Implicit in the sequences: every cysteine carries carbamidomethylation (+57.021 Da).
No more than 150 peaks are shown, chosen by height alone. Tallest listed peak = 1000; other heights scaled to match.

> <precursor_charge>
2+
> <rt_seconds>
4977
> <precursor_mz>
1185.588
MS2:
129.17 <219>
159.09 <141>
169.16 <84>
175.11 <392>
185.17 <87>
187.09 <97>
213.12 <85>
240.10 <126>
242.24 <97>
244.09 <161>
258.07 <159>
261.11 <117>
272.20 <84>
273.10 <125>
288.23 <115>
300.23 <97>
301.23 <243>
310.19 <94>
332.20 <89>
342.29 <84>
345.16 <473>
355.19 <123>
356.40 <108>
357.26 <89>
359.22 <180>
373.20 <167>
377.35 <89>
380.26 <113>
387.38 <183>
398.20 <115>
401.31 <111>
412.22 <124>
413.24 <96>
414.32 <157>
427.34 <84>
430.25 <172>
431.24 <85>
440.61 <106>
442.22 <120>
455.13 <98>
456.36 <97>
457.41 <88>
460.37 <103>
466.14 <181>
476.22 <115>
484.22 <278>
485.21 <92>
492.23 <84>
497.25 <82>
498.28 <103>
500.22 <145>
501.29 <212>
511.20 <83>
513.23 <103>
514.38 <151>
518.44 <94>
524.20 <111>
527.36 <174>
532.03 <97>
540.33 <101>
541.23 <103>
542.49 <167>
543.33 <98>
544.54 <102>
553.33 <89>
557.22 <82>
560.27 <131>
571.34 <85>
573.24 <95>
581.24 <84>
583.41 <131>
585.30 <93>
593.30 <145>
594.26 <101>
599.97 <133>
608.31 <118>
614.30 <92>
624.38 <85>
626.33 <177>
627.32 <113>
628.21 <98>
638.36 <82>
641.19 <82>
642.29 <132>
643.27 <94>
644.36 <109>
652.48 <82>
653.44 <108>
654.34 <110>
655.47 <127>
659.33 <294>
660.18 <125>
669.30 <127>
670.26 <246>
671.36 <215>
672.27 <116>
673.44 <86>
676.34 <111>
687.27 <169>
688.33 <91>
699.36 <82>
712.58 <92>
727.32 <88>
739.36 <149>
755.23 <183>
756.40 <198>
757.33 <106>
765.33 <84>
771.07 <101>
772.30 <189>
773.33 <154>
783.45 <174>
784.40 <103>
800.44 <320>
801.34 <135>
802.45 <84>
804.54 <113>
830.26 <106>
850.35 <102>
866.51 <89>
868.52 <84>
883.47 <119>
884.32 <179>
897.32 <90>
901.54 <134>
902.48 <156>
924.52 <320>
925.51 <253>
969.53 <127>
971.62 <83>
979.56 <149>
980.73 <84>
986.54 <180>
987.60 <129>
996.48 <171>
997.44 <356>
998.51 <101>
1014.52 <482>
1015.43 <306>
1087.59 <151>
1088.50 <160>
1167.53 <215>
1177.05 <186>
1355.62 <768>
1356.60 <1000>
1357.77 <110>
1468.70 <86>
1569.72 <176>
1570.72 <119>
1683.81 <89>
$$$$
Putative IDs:
1. KEENWLTLPGN(+0.98)YPAYYAAIR - 0.90
Modifications: deamidation on N11; Molecular formula: C111H160N26O32; Theoretical neutral mass: 2369.1692 Da; Explained intensity: 36%; Cleavages seen: 13 of 19; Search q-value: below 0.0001
Ion assignments:
mz,ion
159.09,imm W
175.11,y1+
240.10,b2-H2O+
258.07,b2+
288.23,y2+
359.22,y3+ or a3+
412.22,y4-H2O+
430.25,y4+
484.22,b4-NH3+
485.21,b4-NH3+ 13C
501.29,b4+
593.30,y5+
659.33,a5+
669.30,b5-H2O+
670.26,b5-NH3+
687.27,b5+
688.33,b5+ 13C
739.36,y6-NH3+
756.40,y6+
757.33,y6+ 13C
783.45,b6-NH3+
784.40,b6-NH3+ 13C
800.44,b6+
801.34,b6+ 13C
883.47,b7-H2O+
884.32,b7-NH3+
901.54,b7+
924.52,y8+
986.54,a8+
996.48,b8-H2O+
997.44,b8-NH3+ or b17-H2O++
1014.52,b8+
1015.43,b8+ 13C
1087.59,y9+
1356.60,y12+
1357.77,y12+ 13C
1683.81,y15+

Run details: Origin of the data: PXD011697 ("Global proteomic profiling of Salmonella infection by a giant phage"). Taxon: Salmonella phage SPN3US. Sample details: material: cells; medium: M9CA medium with glucose. The protein sample was treated with trypsin for digestion. MS used: Orbitrap Fusion Lumos. Low-resolution MS/MS; allow 0.5 m/z on fragment masses.